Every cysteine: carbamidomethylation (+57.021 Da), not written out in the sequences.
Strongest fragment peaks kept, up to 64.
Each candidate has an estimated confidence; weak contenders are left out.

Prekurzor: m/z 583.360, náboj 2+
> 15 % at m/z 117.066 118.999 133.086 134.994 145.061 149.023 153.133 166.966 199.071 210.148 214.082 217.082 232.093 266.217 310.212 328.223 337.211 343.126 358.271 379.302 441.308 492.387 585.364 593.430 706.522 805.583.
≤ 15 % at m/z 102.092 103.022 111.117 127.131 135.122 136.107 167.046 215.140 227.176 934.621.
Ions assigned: a2 at 117.066 | y1-18 at 135.122 | y1-17 at 136.107 | b2 at 145.061 | y1 at 153.133 | int. SE-18 at 199.071 | b3-18 at 214.082 | int. LT at 215.140 | int. SE at 217.082 | int. LL at 227.176 | b3 at 232.093 | y2 at 266.217 | int. LTL-18 at 310.212 | int. LTL at 328.223 | b4-18 at 343.126 | y3 at 379.302 | int. LTLL at 441.308 | y4 at 492.387 | y5 at 593.430 | y6 at 706.522 | y7 at 805.583 | y8 at 934.621
Sequence: SGSEVLTLLLK[Label:13C(6)]
Estimated confidence: 99%
Other candidates: none in contention
Modified residues: a heavy SILAC label on K11; Formula: C46[13C]6H94N12O17; Theoretical neutral mass: 1164.7061 Da; Intensity explained: 61%; Bonds covered: 9 of 10; Protein match: Telomere-associated protein RIF1 (Rif1, Q6PR54); Neutral mass: 1164.705 Da; Residues the ladder does not order: S1-G2

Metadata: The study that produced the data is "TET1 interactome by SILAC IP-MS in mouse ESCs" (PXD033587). Taxon: Mus musculus. Sample details: material: embryonic stem cells; silac mix: Tet1 FLAG IP (light) vs empty vector IP (heavy). Protease used: trypsin. Tandem mass spectra were obtained on LTQ Orbitrap Velos by means of HCD fragmentation.